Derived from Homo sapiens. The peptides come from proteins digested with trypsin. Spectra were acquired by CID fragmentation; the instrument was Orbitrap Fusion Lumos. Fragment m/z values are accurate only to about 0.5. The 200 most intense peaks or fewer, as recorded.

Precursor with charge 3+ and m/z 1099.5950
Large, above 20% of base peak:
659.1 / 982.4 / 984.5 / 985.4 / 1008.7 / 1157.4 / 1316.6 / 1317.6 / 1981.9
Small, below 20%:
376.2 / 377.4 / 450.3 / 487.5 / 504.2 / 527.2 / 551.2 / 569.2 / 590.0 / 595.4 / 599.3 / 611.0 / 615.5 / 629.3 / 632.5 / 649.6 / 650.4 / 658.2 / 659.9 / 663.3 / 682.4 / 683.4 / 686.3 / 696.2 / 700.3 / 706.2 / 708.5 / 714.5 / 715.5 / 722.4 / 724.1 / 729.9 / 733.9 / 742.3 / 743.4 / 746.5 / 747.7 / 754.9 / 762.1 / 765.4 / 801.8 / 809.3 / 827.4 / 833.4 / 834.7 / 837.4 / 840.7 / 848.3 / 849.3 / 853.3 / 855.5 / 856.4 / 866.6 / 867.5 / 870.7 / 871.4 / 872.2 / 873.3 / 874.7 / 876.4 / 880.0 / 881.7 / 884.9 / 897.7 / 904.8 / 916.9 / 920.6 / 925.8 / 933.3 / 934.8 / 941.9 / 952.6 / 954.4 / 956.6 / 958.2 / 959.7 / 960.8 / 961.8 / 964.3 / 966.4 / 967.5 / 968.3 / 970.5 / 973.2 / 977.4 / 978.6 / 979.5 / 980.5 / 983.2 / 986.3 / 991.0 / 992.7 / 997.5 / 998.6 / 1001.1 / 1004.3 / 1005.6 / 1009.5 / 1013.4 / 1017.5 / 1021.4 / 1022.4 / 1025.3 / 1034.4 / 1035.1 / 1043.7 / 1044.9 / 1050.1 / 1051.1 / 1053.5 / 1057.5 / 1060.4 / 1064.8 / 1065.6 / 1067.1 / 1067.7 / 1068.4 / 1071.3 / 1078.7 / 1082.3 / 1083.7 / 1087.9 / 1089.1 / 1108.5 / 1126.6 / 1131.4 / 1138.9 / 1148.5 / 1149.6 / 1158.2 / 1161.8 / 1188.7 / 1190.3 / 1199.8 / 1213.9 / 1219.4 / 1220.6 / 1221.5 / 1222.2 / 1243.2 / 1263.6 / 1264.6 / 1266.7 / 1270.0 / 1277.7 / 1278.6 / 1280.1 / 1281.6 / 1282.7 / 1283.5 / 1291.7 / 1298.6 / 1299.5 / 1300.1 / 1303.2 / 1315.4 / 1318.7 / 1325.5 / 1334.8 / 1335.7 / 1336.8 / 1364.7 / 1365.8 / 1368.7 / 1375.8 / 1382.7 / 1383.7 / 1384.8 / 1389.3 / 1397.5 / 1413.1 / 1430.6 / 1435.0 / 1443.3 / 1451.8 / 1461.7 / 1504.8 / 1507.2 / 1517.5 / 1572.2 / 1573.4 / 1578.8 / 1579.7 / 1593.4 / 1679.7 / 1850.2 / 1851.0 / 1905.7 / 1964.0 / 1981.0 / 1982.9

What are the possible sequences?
{"LGLESEILEPSITPVTSTIPPTSTSNQQK[TMT6plex]": 0.99}

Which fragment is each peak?
y10 2+ 659.1; y20 2+ 1157.4; y10 1316.6; y10 13C 1317.6; b9 984.5; b19-H2O 2+ 982.4; y17 2+ 1008.7; b9 13C 985.4; y16 2+ 958.2; b19 1981.0; b12 13C 1282.7; b12 1281.6; b8 855.5; y22 2+ 1278.6; b13 1382.7; y5 833.4; b9-H2O 966.4; y21 2+ 1221.5; b9-H2O 13C 967.5; b13 13C 1383.7; b7 742.3; b12-H2O 1263.6; y9 1219.4; y4 746.5; y11 2+ 715.5; y10-H2O 1298.6; b8 13C 856.4; y4 13C 747.7; y10-H2O 13C 1299.5; y9 13C 1220.6

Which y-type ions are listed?
y4, y5, y9, y10, y11, y16, y17, y20, y21 and y22.

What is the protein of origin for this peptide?
WW domain-binding protein 4 (WBP4, O75554), residues 83 to 111.

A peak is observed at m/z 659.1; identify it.
The ion y10 2+ accounts for m/z 659.1: the last 10 residues (PPTSTSNQQK), charge 2+.